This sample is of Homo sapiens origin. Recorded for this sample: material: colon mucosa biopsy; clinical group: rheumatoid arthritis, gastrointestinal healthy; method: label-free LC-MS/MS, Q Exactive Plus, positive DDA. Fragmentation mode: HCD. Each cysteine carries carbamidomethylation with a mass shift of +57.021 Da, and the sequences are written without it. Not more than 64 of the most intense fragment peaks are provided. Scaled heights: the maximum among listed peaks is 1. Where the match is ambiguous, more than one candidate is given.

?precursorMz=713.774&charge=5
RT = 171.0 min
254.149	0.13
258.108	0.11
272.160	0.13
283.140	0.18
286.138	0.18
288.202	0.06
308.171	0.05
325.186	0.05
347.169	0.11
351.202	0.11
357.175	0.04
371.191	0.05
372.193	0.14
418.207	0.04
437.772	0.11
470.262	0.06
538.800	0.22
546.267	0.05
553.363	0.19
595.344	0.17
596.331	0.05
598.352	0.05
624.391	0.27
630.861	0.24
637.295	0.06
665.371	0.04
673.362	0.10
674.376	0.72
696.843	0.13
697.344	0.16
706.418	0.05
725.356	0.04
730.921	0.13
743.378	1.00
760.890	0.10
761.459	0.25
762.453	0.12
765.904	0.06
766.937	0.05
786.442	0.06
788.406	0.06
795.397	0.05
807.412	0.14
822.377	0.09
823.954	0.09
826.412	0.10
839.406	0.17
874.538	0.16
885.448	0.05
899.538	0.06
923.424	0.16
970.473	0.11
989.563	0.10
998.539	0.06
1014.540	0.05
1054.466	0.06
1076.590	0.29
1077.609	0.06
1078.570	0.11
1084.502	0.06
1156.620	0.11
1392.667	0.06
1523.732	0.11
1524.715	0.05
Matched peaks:
  674.376 y12 2+
  1076.590 y9
  624.391 y5
  761.459 y6
  630.861 y11 2+
  538.800 y9 2+
  553.363 y4
  286.138 internal VAD
  283.140 internal PNA
  595.344 y10 2+
  874.538 y7
  730.921 y13 2+
  272.160 internal ALS
  254.149 internal ALS-H2O
  258.108 internal ADA
  437.772 y7 2+
  989.563 y8
  673.362 b13-NH3 2+
  288.202 y2
  371.191 internal ADAL
  308.171 internal VAH
  665.371 y12-H2O 2+
  357.175 internal VADA
Candidates, best first:
- (+43.01)-KKVADALTNAVAHVDDMPNALSALSDLHAHKLR [very likely, 90%]
PTMs: carbamylation on the N-terminus; Formula: C153H254N48O48S; Share of listed intensity explained: 48%; Bonds covered: 11 of 32; Source protein: Hemoglobin subunit alpha (HBA1, P69905); Location: 61-93; Species: Homo sapiens; Precursor neutral mass: 3563.834 Da; Order not shown by the fragments: K1-A20, H30-K31, L32-R33